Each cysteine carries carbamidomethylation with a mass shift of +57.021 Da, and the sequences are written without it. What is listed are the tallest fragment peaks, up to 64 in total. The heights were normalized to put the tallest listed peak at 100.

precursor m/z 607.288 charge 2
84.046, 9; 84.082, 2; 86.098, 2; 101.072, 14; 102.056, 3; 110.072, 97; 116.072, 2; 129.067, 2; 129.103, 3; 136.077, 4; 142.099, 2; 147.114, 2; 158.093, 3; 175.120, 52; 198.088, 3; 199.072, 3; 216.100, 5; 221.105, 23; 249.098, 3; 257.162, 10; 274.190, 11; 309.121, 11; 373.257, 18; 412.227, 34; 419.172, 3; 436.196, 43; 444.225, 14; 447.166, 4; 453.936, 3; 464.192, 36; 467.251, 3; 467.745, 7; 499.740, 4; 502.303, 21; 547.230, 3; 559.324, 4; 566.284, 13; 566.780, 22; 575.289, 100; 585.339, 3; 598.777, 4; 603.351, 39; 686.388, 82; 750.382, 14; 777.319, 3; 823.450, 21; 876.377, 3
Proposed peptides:
  (pyro)-QSQHM(ox)TEVVR, probability 99%
PTMs: cyclisation to pyroglutamate on the N-terminus and oxidation on M5; Molecular formula: C49H80N16O18S; Calculated mass: 1212.5557 Da; Bonds covered: 8 of 9; From protein: Cellular tumor antigen p53 (TP53, P04637)
Peaks accounted for:
- 84.05: a1
- 101.07: immonium Q
- 102.06: immonium E
- 110.07: immonium H
- 158.09: y1-NH3
- 175.12: y1
- 198.09: int SQ-H2O
- 199.07: b2
- 216.10: int SQ
- 257.16: y2-NH3
- 274.19: y2
- 309.12: b3-H2O
- 373.26: y3
- 412.23: y7-CH4SO 2+
- 436.20: a4
- 444.23: y7 2+
- 447.17: b4-NH3
- 464.19: b4
- 499.74: y8-NH3 2+
- 502.30: y4
- 547.23: b5-CH4SO
- 575.29: p-CH4SO 2+
- 585.34: y5-H2O
- 598.78: p-NH3 2+
- 603.35: y5
- 686.39: y6-CH4SO
- 750.38: y6
- 777.32: b7-CH4SO
- 823.45: y7-CH4SO

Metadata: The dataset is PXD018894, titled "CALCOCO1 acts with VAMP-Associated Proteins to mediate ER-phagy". Organism: Homo sapiens. Experimental condition: strain: Flp-In T-REx HEK293; material: cell lysate; genotype: stable expression of EGFP-CALCOCO1; treatment: bait: EGFP-CALCOCO1; extract: GFP immunoprecipitate. Enzyme used for proteolysis: trypsin. Instrument and fragmentation method: Q Exactive, HCD.